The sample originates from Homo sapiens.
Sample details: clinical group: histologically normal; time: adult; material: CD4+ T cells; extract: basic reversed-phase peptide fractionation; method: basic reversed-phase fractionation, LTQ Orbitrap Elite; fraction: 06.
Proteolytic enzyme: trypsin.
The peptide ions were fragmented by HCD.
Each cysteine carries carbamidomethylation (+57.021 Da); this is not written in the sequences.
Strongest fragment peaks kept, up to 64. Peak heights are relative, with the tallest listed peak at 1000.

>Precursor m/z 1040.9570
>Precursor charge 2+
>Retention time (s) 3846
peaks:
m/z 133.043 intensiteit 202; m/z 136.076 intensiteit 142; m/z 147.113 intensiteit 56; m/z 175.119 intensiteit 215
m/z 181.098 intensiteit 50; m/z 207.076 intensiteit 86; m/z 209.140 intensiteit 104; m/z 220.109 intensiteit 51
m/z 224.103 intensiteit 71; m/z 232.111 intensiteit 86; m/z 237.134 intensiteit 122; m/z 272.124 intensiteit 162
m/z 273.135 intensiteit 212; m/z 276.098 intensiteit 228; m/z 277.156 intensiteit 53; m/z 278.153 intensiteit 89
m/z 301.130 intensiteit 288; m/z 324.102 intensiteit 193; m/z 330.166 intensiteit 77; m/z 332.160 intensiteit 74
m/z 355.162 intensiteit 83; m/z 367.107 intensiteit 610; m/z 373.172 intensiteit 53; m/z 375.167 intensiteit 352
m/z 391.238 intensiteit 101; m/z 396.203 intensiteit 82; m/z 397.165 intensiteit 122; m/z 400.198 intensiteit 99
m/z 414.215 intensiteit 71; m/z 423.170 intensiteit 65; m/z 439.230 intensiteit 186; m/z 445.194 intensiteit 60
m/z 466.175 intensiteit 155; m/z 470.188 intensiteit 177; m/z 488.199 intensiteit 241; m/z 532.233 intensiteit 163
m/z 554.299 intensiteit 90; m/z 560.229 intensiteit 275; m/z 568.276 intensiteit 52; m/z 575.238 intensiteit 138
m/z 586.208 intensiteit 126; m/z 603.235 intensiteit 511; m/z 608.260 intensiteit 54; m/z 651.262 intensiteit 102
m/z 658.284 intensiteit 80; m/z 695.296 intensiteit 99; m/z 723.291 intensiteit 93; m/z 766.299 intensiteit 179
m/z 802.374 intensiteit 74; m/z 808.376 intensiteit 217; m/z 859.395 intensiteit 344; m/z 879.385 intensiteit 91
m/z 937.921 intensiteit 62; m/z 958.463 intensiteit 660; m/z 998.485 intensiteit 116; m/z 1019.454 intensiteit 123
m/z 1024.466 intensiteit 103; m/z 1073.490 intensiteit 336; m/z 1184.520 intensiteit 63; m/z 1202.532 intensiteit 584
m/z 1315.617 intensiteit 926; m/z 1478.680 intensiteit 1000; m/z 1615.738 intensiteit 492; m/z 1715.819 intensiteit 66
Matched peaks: 175.119 y1 | 439.230 y3 | 568.276 y4 | 802.374 y6 | 859.395 y7 | 958.463 y8 | 1073.490 y9 | 1202.532 y10 | 1315.617 y11 | 1478.680 y12 | 1615.738 y13 | 808.376 y13++ | 937.921 y15++ | 207.076 b1 | 367.107 b2 | 466.175 b3 | 603.235 b4 | 766.299 b5 | 879.385 b6 | 1184.520 y10-H2O | 575.238 a4 | 209.140 VH-CO internal | 237.134 VH internal | 272.124 DVG internal | 273.135 HY-CO internal | 277.156 YL internal | 301.130 HY internal | 397.165 CVH internal | 400.198 VHY internal | 414.215 HYL internal | 560.229 CVHY internal | 133.043 imm. C(cam) | 136.076 imm. Y
ID: (+43.01)-YCVHYLEDVGSFEYTR
Confidence in the match: firm
Runners-up: -
Modified residues: carbamylation on the N-terminus
Theoretical neutral mass: 2079.8996 Da
Explained intensity: 72%
Protein match: Geranylgeranyl pyrophosphate synthase (GGPS1, O95749)
Protein positions: 246-261
Order taken from the database: S11-F12, Y14-T15